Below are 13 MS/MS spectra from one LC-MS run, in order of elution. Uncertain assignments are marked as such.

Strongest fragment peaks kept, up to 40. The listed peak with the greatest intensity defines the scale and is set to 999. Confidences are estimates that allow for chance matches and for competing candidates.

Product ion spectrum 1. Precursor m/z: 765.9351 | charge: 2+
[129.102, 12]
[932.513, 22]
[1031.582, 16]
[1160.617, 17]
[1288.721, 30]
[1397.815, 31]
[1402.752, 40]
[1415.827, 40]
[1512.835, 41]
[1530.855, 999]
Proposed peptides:
1) KNKEVSVKRVTQD	probable
Calculated monoisotopic mass: 1529.8526 Da
Error: +2.0 ppm
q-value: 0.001
Protein: T-cell surface glycoprotein CD4 (CD4, P01730)
Neutral mass: 1529.856 Da
Fragment assignments: 932.513: y8, 1031.582: y9, 1160.617: y10, 1288.721: y11, 1397.815: b12, 1402.752: y12, 1530.855: parent

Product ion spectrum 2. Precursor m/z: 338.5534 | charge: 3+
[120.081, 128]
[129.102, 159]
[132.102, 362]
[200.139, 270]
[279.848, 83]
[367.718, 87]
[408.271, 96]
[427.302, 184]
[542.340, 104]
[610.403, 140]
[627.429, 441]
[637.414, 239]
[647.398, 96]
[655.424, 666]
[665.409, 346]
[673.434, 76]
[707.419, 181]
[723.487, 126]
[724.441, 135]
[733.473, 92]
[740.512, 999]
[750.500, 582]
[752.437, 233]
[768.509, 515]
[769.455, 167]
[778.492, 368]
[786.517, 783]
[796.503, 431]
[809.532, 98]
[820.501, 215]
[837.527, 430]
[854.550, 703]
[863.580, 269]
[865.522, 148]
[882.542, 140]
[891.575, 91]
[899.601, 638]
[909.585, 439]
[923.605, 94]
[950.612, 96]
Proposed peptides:
1) NLKRKEIL	confident
Calculated monoisotopic mass: 1012.6393 Da
Error: -0.9 ppm
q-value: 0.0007
Protein: Protein KRI1 homolog (KRI1, Q8N9T8)
Neutral mass: 1012.638 Da
Fragment assignments: 132.102: y1, 200.139: a2, 542.340: internal-KRKE, 752.437: b6-NH3, 768.509: y6-H2O, 769.455: b6, 786.517: y6, 854.550: a7, 865.522: b7-NH3, 882.542: b7, 899.601: y7

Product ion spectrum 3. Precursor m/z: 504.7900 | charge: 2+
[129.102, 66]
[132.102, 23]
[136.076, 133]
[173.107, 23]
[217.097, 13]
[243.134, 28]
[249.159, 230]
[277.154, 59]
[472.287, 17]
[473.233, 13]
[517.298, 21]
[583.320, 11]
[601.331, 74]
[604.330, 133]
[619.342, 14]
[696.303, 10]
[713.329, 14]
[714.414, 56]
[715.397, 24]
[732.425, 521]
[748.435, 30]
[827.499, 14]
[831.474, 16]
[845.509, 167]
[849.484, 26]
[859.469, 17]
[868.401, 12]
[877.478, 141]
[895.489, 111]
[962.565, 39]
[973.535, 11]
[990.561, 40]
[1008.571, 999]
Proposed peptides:
1) YLKSKGAEI	confident
Calculated monoisotopic mass: 1007.5651 Da
Error: +0.3 ppm
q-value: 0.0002
Protein: Eukaryotic translation initiation factor 3 subunit M (EIF3M, Q7L2H7)
Neutral mass: 1007.565 Da
Fragment assignments: 132.102: y1, 136.076: imm Y, 243.134: y2-H2O, 249.159: a2, 277.154: b2, 517.298: y5, 604.330: y6, 714.414: y7-H2O, 715.397: y7-NH3, 732.425: y7, 748.435: b7, 827.499: y8-H2O, 845.509: y8, 849.484: a8, 859.469: b8-H2O, 877.478: b8, 1008.571: parent

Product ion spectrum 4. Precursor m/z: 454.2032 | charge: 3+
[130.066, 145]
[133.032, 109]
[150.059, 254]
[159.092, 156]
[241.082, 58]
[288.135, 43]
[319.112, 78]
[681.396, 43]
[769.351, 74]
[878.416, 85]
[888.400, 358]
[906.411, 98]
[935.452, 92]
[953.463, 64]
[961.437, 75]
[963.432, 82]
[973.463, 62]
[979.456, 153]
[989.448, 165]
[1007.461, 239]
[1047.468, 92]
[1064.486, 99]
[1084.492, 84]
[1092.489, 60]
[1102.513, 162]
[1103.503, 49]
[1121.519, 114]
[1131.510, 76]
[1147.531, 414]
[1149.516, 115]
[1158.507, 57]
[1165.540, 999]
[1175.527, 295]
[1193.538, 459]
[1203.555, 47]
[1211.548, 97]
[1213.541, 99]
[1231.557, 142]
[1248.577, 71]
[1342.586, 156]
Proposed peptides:
1) EEEDRKHTWM	probable
Calculated monoisotopic mass: 1359.5877 Da
Error: +0.0 ppm
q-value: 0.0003
Protein: Pre-mRNA-processing factor 6 (PRPF6, O94906)
Neutral mass: 1359.588 Da
Fragment assignments: 150.059: y1, 159.092: imm W, 241.082: b2-H2O, 769.351: b6-H2O, 906.411: b7-H2O, 973.463: y7, 1007.461: b8-H2O, 1102.513: y8, 1193.538: b9-H2O, 1211.548: b9, 1213.541: y9-H2O, 1231.557: y9

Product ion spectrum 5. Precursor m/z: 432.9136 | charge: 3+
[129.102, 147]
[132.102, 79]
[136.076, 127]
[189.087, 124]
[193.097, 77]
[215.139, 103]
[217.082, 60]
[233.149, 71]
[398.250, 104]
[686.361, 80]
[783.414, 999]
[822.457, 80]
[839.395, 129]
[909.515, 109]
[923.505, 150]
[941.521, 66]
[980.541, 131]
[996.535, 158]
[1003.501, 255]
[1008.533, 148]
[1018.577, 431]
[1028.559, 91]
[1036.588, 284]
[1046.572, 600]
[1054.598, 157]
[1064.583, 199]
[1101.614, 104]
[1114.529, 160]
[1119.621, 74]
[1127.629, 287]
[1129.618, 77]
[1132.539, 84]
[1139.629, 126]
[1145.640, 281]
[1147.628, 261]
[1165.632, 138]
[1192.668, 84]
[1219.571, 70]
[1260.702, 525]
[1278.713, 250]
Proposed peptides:
1) ELLRKSAEHTL	likely
2) LEITEKRHGTL	unlikely
Neutral mass: 1295.719 Da
Fragment assignments for the first candidate: 132.102: y1, 215.139: a2, 233.149: y2, 909.515: b8-H2O, 923.505: y8-H2O, 941.521: y8, 1036.588: y9-H2O, 1046.572: b9-H2O, 1054.598: y9, 1064.583: b9, 1147.628: b10-H2O, 1165.632: b10

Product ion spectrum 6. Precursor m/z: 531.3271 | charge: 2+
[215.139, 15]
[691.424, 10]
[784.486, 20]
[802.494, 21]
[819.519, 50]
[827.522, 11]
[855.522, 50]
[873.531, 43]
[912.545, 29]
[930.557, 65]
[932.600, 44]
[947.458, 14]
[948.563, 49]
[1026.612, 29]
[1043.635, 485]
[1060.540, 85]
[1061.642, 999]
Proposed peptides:
1) EIKRKFAGL	confident
Calculated monoisotopic mass: 1060.6393 Da
Error: +0.3 ppm
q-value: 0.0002
Protein: Breast cancer type 2 susceptibility protein (BRCA2, P51587)
Neutral mass: 1060.640 Da
Fragment assignments: 215.139: a2, 691.424: y6, 784.486: b6-H2O, 802.494: b6, 819.519: y7, 855.522: b7-H2O, 873.531: b7, 912.545: b8-H2O, 930.557: b8, 932.600: y8, 1061.642: parent

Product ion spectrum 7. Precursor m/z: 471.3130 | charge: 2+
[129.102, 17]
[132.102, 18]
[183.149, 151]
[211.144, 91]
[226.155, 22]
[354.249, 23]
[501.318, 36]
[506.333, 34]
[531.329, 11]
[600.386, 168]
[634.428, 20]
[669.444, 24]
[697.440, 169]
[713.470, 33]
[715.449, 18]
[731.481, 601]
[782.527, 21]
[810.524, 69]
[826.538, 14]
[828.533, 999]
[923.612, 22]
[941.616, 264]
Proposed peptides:
1) LPPKKFVL	confident
Calculated monoisotopic mass: 940.6110 Da
Error: +0.5 ppm
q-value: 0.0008
Protein: Nuclear pore complex protein Nup155 (NUP155, O75694)
Neutral mass: 940.611 Da
Fragment assignments: 132.102: y1, 183.149: a2, 211.144: b2, 226.155: internal-PK, 354.249: internal-PKK, 501.318: internal-PKKF, 506.333: y4, 600.386: internal-PKKFV, 634.428: y5, 697.440: internal-PPKKFV, 731.481: y6, 782.527: a7, 810.524: b7, 828.533: y7, 941.616: parent

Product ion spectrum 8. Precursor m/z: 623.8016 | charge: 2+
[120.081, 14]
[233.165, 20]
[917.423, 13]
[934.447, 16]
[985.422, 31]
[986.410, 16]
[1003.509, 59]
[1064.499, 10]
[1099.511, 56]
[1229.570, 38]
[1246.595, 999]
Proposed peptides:
1) NESRYQRFF	probable
Calculated monoisotopic mass: 1245.5891 Da
Error: -0.3 ppm
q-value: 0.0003
Protein: Alpha-(1,3)-fucosyltransferase 7 (FUT7, Q11130)
Neutral mass: 1245.589 Da
Fragment assignments: 120.081: imm F, 917.423: b7-NH3, 934.447: b7, 1003.509: y7, 1064.499: b8-NH3, 1246.595: parent

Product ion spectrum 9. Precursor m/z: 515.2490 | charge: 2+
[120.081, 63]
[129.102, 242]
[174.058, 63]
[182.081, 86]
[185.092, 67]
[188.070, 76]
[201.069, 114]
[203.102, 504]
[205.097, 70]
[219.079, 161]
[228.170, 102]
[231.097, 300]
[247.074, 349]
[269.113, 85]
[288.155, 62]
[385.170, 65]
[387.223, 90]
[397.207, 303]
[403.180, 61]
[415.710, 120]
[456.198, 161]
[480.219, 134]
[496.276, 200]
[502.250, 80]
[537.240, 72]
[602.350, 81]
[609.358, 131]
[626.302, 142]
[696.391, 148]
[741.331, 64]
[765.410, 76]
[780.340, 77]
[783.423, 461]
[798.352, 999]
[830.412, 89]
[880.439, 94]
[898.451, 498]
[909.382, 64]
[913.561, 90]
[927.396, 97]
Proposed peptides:
1) MDSSLVKSY	confident
Calculated monoisotopic mass: 1028.4848 Da
Error: -1.4 ppm
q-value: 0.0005
Protein: Cyclin-dependent kinase 1 (CDK1, P06493)
Neutral mass: 1028.483 Da
Fragment assignments: 182.081: y1, 219.079: a2, 228.170: internal-VK, 247.074: b2, 269.113: y2, 288.155: internal-SSL, 387.223: internal-SSLV, 397.207: y3, 403.180: internal-DSSL, 415.710: b8-H2O 2+, 496.276: y4, 609.358: y5, 696.391: y6, 765.410: y7-H2O, 783.423: y7, 830.412: b8-H2O, 880.439: y8-H2O, 898.451: y8
Apparently also in the isolation window: TEGDGLHGGW (2+, m/z 514.72): 205.097: y1, 231.097: b2, 456.198: y4, 626.302: y6, 741.331: y7, 798.352: y8, 927.396: y9

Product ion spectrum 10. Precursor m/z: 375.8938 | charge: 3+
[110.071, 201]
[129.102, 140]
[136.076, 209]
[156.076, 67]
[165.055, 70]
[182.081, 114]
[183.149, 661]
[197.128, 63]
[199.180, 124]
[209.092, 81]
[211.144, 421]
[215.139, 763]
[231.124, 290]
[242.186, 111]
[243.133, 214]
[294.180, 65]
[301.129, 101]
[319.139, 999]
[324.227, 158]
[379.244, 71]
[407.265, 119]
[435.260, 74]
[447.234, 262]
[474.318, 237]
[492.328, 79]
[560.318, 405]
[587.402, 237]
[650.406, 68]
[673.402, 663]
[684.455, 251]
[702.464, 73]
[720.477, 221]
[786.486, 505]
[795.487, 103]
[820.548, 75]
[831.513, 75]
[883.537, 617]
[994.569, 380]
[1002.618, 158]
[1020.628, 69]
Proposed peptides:
1) LEPLILKHY	confident
Calculated monoisotopic mass: 1124.6594 Da
Error: +0.2 ppm
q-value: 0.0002
Protein: Phospholipase DDHD1 (DDHD1, Q8NEL9)
Neutral mass: 1124.660 Da
Fragment assignments: 110.071: imm H, 136.076: imm Y, 182.081: y1, 183.149: internal-PL-CO, 211.144: internal-PL, 215.139: a2, 242.186: internal-LK, 243.133: b2, 301.129: y2-H2O, 319.139: y2, 324.227: internal-PLI, 379.244: internal-LKH, 435.260: b4-H2O, 447.234: y3, 492.328: internal-ILKH, 560.318: y4, 673.402: y5, 702.464: internal-PLILKH, 786.486: y6, 883.537: y7, 994.569: y8-H2O

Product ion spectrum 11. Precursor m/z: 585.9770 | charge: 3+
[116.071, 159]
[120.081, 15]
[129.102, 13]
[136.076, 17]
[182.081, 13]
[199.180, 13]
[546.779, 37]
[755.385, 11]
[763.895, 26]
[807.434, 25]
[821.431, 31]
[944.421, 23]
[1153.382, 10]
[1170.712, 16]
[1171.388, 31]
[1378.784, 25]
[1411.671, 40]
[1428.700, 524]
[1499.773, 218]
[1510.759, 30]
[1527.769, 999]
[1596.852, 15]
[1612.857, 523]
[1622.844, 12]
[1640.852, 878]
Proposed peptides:
1) (pyro)-QEHTYRVVRFEVIP	probable
Calculated monoisotopic mass: 1754.9104 Da
Error: -0.7 ppm
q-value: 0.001
Protein: Transmembrane 9 superfamily member 4 (TM9SF4, Q92544)
Neutral mass: 1754.909 Da
Fragment assignments: 116.071: y1, 120.081: imm F, 136.076: imm Y, 755.385: b12-H2O 2+, 1378.784: y11, 1411.671: b11-NH3, 1428.700: b11, 1499.773: a12, 1527.769: b12, 1612.857: a13, 1622.844: b13-H2O, 1640.852: b13

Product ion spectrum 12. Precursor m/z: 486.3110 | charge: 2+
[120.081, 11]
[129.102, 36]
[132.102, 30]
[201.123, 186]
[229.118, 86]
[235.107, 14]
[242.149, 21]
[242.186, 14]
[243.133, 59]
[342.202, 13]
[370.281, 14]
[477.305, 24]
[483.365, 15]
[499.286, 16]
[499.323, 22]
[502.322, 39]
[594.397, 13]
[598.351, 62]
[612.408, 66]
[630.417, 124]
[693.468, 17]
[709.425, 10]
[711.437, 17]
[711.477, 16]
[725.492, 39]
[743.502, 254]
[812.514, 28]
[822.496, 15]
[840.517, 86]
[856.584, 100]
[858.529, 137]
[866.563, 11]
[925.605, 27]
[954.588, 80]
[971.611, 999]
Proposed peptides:
1) DLLKKLEL	confident
Calculated monoisotopic mass: 970.6063 Da
Error: +1.2 ppm
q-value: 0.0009
Protein: Coiled-coil domain-containing protein 77 (CCDC77, Q9BR77)
Neutral mass: 970.607 Da
Fragment assignments: 132.102: y1, 201.123: a2, 229.118: b2, 242.186: internal-LK, 243.133: y2-H2O, 342.202: b3, 370.281: internal-LKK, 477.305: parent-H2O 2+, 483.365: internal-LLKK, 499.323: internal-KKLE, 502.322: y4, 612.408: y5-H2O, 630.417: y5, 693.468: b6-H2O, 711.477: b6, 725.492: y6-H2O, 743.502: y6, 840.517: b7, 856.584: y7, 971.611: parent

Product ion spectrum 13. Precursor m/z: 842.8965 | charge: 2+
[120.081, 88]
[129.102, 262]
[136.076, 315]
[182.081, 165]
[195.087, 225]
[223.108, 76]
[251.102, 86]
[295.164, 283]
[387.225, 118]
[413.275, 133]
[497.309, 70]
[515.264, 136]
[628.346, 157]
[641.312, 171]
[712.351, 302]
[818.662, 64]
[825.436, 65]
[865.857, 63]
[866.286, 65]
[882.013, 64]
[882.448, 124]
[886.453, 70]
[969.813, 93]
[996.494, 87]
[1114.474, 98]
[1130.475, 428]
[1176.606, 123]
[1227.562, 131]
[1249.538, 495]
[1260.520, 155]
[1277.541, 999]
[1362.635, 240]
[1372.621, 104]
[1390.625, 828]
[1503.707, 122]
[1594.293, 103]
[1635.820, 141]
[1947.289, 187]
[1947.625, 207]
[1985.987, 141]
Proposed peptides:
1) YSEEGNIEHAFILY	probable
Calculated monoisotopic mass: 1683.7781 Da
Error: +0.2 ppm
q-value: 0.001
Protein: STAM-binding protein (STAMBP, O95630)
Neutral mass: 1683.778 Da
Fragment assignments: 120.081: imm F, 136.076: imm Y, 182.081: y1, 223.108: a2, 251.102: b2, 295.164: y2, 1130.475: b10, 1176.606: y10, 1249.538: a11, 1260.520: b11-NH3, 1277.541: b11, 1362.635: a12, 1372.621: b12-H2O, 1390.625: b12, 1503.707: b13

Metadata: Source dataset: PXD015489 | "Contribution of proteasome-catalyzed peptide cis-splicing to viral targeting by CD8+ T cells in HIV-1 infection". The analysed material came from Homo sapiens. The study asks whether proteasome-catalyzed peptide cis-splicing generates HLA class I-bound HIV-1 epitopes on infected cells. HLA-I peptides were immunoprecipitated from HIV-1-infected and uninfected human cell lines (C8166 T cells and CD4.221 single HLA allele transfectants) and sequenced de novo by LC-MS/MS to find spliced viral peptides. Sample conditions: strain: C8166; material: T cell line cells; treatment: uninfected; extract: HLA class I-bound peptides (W6/32 immunoprecipitation). Prep note: protease digestion skipped. MS/MS acquired on Orbitrap Fusion Lumos.